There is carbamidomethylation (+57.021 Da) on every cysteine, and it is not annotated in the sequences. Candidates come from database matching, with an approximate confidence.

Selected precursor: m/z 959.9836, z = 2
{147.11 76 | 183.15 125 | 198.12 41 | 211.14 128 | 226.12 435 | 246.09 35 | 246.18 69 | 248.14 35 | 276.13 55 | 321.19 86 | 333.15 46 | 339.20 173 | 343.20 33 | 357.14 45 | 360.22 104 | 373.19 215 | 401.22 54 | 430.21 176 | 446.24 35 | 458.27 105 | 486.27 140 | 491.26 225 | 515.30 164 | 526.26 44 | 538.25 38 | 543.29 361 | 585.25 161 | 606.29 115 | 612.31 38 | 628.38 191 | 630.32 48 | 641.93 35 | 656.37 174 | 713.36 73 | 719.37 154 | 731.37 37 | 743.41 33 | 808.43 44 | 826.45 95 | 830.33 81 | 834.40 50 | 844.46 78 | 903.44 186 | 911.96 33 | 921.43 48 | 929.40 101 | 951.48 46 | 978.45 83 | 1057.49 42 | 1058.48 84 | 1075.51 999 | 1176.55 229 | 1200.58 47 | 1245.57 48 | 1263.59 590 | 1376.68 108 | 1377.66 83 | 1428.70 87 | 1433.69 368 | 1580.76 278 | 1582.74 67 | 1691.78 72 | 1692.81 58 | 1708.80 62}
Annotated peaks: 1075.51 = y_10, 1263.59 = y_12, 226.12 = internal PQ, 1433.69 = y_14, 543.29 = b_5, 1580.76 = y_15, 1176.55 = y_11, 491.26 = y_4, 373.19 = internal PQF, 628.38 = a_6, 903.44 = y_17++, 430.21 = internal PQFG, 656.37 = b_6, 339.20 = b_3, 515.30 = a_5, 585.25 = internal PGSDLD, 719.37 = y_6, 486.27 = b_4, 211.14 = b_2, 183.15 = a_2, 606.29 = y_5, 1376.68 = y_13, 458.27 = a_4, 360.22 = y_3, 826.45 = b_8-H2O, 1428.70 = b_14, 321.19 = b_3-H2O, 1058.48 = y_10-NH3, 978.45 = y_9, 147.11 = y_1, 1691.78 = y_16-NH3, 246.18 = y_2, 1708.80 = y_16, 276.13 = internal QF, 834.40 = y_7, 1245.57 = y_12-H2O, 630.32 = internal PQFGIS, 921.43 = y_8, 1200.58 = b_12, 951.48 = precursor-NH3++, 333.15 = internal QFG, 357.14 = internal PGSD, 526.26 = b_5-NH3, 1057.49 = y_10-H2O, 198.12 = internal PQ-CO, 538.25 = y_10++, 246.09 = internal MN, 446.24 = internal QFGI, 248.14 = internal QF-CO, 743.41 = b_7, 343.20 = y_3-NH3
Leading candidate: LPQFGISTPGSDLDMNVK
Reliability: almost certain, 99%
Other contenders: none
Formula: C84H135N21O28S
Matched intensity: 90%
Cleavages seen: 17 of 17
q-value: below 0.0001
Protein match: AHNAK nucleoprotein (AHNAK, A0A8C0MJ24)
Position in protein: 5654-5671
Organism: Canis lupus
Measured neutral mass: 1917.953 Da

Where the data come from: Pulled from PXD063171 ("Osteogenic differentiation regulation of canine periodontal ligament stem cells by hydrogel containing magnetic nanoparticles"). The sample derives from Canis lupus lupus. The study tests whether an injectable silk fibroin hydrogel containing magnetic nanohydroxyapatite and/or osteogenic growth peptide promotes osteogenic differentiation of canine periodontal ligament stem cells. Proteomics of cells cultured with the different hydrogel formulations was used to identify the signalling pathways involved. Experimental condition: material: periodontal ligament stem cells. Proteolysis: trypsin. For these measurements the instrument was Q Exactive.